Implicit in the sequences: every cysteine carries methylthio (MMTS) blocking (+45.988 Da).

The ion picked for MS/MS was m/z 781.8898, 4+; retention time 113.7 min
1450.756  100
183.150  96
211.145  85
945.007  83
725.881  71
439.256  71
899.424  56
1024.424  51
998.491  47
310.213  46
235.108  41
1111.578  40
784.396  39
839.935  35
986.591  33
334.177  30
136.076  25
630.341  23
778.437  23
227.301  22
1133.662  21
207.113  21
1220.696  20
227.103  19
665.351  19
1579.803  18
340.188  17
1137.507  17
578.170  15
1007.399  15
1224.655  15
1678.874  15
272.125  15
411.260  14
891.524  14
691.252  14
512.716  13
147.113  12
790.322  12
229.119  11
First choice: YAVICQENGLVPIVEPEILVDGSHDIQK (very likely)
PTMs: only the fixed ones
Calculated monoisotopic mass: 3123.5621 Da
Error: -10.2 ppm
Matched intensity: 85%
Observed mass: 3123.530 Da
Order taken from the database: Y1-A2, I4-G9, P12-I13, P16-E17, G22-Q27
Interpreted peaks:
| m/z | ion |
|---|---|
| 136.076 | imm. Y |
| 147.113 | y1+ |
| 183.150 | int PI-CO |
| 207.113 | a2+ |
| 211.145 | int PI |
| 227.103 | int EP |
| 229.119 | int VE |
| 235.108 | b2+ |
| 272.125 | int VDG |
| 310.213 | int LVP |
| 334.177 | b3+ |
| 340.188 | int PEI |
| 439.256 | int PIVE |
| 630.341 | y17+++ |
| 665.351 | int PIVEPE |
| 725.881 | y13++ |
| 784.396 | y7+ |
| 839.935 | y15++ |
| 899.424 | y8+ |
| 945.007 | y17++ |
| 998.491 | y9+ |
| 1007.399 | b9-NH3+ |
| 1024.424 | b9+ |
| 1111.578 | y10+ |
| 1137.507 | b10+ |
| 1224.655 | y11+ |
| 1450.756 | y13+ |
| 1579.803 | y14+ |
| 1678.874 | y15+ |

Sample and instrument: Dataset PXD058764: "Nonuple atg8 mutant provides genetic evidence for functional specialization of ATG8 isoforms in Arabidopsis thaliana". The sample is from Arabidopsis thaliana. Conditions of this sample: strain: Col-0; material: seedlings, 7-day-old; extract: streptavidin pull-down of biotinylated proteins, on-bead trypsin digest. Proteins were subjected to digestion with trypsin. Precursors were fragmented using HCD; instrument: Orbitrap Exploris 480.